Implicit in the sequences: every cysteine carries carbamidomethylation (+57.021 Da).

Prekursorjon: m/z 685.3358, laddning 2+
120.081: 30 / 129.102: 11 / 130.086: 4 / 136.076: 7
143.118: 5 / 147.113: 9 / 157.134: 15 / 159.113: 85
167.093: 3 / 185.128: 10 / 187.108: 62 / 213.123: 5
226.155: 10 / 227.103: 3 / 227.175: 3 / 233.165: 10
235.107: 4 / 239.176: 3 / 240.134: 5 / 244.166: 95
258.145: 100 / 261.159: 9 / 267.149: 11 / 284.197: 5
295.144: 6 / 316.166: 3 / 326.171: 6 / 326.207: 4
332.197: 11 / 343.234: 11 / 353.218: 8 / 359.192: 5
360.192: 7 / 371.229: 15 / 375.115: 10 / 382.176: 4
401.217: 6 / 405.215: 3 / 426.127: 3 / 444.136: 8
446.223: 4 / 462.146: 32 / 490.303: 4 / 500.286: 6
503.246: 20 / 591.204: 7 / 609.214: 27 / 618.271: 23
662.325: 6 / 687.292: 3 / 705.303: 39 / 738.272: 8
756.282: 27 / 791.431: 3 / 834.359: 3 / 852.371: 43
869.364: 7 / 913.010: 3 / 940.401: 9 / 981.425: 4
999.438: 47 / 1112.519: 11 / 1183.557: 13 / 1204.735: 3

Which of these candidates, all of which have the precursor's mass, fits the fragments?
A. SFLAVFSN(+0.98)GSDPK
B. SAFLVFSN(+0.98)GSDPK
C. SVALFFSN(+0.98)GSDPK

Answer: C
How many b and y ions match? 9 for A, 8 for B and 14 for C.

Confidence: secure
Assignments:
  120.08 imm. F
  129.10 y1-H2O
  130.09 y1-NH3
  147.11 y1
  157.13 AL-CO internal
  159.11 a2
  185.13 AL internal
  187.11 b2
  226.16 y2-H2O
  233.17 LF-CO internal
  235.11 FS internal
  240.13 b3-H2O
  244.17 y2
  258.15 b3
  261.16 LF internal
  267.15 FF-CO internal
  284.20 VAL internal
  295.14 FF internal
  332.20 ALF internal
  343.23 a4
  353.22 b4-H2O
  359.19 y3
  371.23 b4
  375.12 N(+0.98)GSD internal
  382.18 FFS internal
  446.22 y4
  500.29 b5-H2O
  503.25 y5
  618.27 y6
  687.29 y7-H2O
  705.30 y7
  834.36 y8-H2O
  852.37 y8
  981.43 y9-H2O
  999.44 y9
  1112.52 y10
  1183.56 y11